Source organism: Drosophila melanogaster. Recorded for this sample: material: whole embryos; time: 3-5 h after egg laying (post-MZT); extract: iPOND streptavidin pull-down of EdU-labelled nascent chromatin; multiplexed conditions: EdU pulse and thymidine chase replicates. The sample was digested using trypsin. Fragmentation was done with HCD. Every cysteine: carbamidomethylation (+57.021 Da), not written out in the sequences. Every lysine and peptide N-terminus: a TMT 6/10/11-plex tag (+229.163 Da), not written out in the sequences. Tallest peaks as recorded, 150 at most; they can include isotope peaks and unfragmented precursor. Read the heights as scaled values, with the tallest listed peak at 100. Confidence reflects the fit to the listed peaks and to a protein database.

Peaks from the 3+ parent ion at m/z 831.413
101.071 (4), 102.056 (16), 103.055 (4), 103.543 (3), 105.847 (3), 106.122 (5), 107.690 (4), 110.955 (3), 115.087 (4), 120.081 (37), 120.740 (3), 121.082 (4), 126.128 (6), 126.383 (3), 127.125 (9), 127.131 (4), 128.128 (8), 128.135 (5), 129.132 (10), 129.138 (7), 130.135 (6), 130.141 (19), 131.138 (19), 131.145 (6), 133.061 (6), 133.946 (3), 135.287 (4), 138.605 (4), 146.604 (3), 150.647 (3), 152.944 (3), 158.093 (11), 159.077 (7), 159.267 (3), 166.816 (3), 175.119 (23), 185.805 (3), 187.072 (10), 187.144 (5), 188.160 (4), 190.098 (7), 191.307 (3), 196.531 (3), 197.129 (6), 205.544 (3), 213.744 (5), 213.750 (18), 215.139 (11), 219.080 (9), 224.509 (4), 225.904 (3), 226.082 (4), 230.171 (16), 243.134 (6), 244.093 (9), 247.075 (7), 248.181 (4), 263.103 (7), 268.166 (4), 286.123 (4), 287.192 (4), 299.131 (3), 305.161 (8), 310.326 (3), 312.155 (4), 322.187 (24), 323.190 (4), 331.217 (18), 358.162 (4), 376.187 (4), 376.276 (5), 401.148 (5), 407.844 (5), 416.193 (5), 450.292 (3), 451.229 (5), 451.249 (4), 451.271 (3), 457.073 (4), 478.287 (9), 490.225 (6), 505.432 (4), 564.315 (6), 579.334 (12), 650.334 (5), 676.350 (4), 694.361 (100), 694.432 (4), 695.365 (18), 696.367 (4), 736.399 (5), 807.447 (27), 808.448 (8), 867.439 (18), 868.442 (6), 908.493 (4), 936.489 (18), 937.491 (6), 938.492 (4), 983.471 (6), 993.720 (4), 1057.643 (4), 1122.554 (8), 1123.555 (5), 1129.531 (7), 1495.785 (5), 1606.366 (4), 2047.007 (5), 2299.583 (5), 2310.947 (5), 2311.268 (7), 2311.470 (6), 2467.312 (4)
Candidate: TFTDLEADQLFDMATLEFR
Estimated probability: 0.99
Close rivals: nothing close
Modified residues: only the fixed ones; Theoretical neutral mass: 2491.2144 Da; Explained intensity: 71%; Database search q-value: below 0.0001; Protein: General transcription factor IIE subunit 1 (TfIIEalpha, O96880); Location: 149-167
Peaks accounted for:
- 101.071: immonium Q
- 102.056: immonium E
- 120.081: immonium F
- 126.128: reporter
- 127.125: reporter
- 127.131: reporter
- 128.128: reporter
- 128.135: reporter
- 129.132: reporter
- 129.138: reporter
- 130.135: reporter
- 130.141: reporter
- 131.138: reporter
- 131.145: reporter
- 158.093: y_1-NH3
- 159.077: AD-CO internal
- 175.119: y_1
- 187.072: AD internal
- 187.144: TL-CO internal
- 197.129: TL-H2O internal
- 215.139: TL internal
- 219.080: DM-CO internal
- 230.171: intact tag
- 243.134: LE internal
- 244.093: DQ internal
- 247.075: DM internal
- 263.103: FD internal
- 305.161: y_2-NH3
- 322.187: y_2
- 323.190: y_2+i
- 331.217: b_1
- 358.162: DLE internal
- 376.187: LFD internal
- 450.292: a_2
- 451.229: y_3
- 478.287: b_2
- 564.315: y_4
- 579.334: b_3
- 676.350: b_4-H2O
- 694.361: b_4
- 695.365: b_4+i
- 696.367: b_4+2i
- 736.399: y_6
- 807.447: b_5
- 808.448: b_5+i
- 867.439: y_7
- 868.442: y_7+i
- 908.493: a_6
- 936.489: b_6
- 937.491: b_6+i
- 938.492: b_6+2i
- 1122.554: b_8
- 1123.555: b_8+i
- 1129.531: y_9